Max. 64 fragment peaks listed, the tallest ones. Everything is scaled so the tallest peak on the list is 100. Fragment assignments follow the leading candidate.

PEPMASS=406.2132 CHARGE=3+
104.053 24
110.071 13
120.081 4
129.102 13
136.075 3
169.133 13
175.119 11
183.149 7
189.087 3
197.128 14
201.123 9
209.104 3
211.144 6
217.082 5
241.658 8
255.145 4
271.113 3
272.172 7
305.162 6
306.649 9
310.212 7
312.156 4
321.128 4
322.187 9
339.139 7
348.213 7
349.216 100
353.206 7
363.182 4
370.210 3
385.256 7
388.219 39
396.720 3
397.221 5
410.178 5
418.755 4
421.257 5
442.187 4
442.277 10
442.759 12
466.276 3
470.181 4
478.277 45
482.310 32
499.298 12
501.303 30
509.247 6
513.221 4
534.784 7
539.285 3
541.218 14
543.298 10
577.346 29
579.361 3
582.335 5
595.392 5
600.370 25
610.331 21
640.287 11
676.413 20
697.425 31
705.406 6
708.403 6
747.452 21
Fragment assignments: 175.119 -> y1, 322.187 -> y2, 421.257 -> y3, 478.277 -> y4, 577.346 -> y5, 676.413 -> y6, 747.452 -> y7, 442.759 -> y8(2+), 543.298 -> y10(2+), 470.181 -> b4, 541.218 -> b5, 271.113 -> b5(2+), 640.287 -> b6, 305.162 -> y2-17, 534.784 -> y10-17(2+), 442.187 -> a4, 513.221 -> a5, 339.139 -> int SNH, 410.178 -> int SNHA, 104.053 -> imm(M), 110.071 -> imm(H), 120.081 -> imm(F)
Candidates:
1. MSNHAVVGVFR (confidence 0.99)
PTMs: none
Monoisotopic mass: 1215.6183 Da
Error: -0.4 ppm
Share of listed intensity explained: 35%
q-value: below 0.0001
From protein: Uncharacterized protein (Amuc_0283, B2UMR9)
Residues: 23-33
Protein's organism: Akkermansia muciniphila
Precursor neutral mass: 1215.618 Da
Further peaks fit a co-eluting peptide: IPVLPSGK, charge 2, m/z 405.76; its peaks: 211.144 -> b2, 310.212 -> b3, 388.219 -> y4, 501.303 -> y5, 600.370 -> y6, 697.425 -> y7

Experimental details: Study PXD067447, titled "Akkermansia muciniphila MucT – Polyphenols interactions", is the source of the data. Source organism: Akkermansia muciniphila ATCC BAA-835. Conditions of this sample: strain: MucT (ATCC BAA-835); material: cells; medium: basal medium; treatment: vehicle control; time: 12 h. The sample was digested using trypsin. Spectra from Orbitrap Exploris 480, fragmentation method HCD.